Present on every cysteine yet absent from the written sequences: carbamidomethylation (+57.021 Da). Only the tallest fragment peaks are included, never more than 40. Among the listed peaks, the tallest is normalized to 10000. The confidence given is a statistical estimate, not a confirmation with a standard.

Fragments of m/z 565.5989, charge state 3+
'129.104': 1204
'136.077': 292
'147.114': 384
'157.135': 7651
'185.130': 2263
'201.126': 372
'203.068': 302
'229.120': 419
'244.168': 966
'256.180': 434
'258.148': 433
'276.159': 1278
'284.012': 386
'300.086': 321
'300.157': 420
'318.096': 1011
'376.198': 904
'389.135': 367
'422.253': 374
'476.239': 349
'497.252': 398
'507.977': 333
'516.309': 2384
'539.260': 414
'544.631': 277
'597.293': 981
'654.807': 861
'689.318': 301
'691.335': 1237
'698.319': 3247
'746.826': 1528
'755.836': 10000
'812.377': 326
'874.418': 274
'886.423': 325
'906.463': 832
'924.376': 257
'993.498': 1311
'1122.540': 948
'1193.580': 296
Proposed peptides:
1. ALDSDAESSKSQAEEK, 99%
Modifications: none | Formula: C67H111N19O32 | Precursor mass error: +6.3 ppm | Bonds covered: 12 of 15 | Protein: Sterile alpha motif domain-containing protein 7 (SAMD7, Q7Z3H4) | Position in protein: 193-208 | Species: Homo sapiens | Observed mass: 1693.775 Da | Order not shown by the fragments: S9-K10, S11-Q12, A13-E14
Fragment annotation:
147.114,y1
276.159,y2
476.239,y4
691.335,y6
906.463,y8
993.498,y9
497.252,y9²⁺
1122.540,y10
1193.580,y11
597.293,y11²⁺
654.807,y12²⁺
698.319,y13²⁺
755.836,y14²⁺
812.377,y15²⁺
185.130,b2
300.157,b3
129.104,y1-H2O
258.148,y2-H2O
689.318,y13-H2O²⁺
746.826,y14-H2O²⁺
157.135,a2
201.126,int(LD-CO)
203.068,int(DS)
229.120,int(LD)
300.086,int(DSD-H2O)
318.096,int(DSD)
389.135,int(DSDA)

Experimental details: Sample organism: Homo sapiens. The protease here was trypsin. Fragmentation: HCD.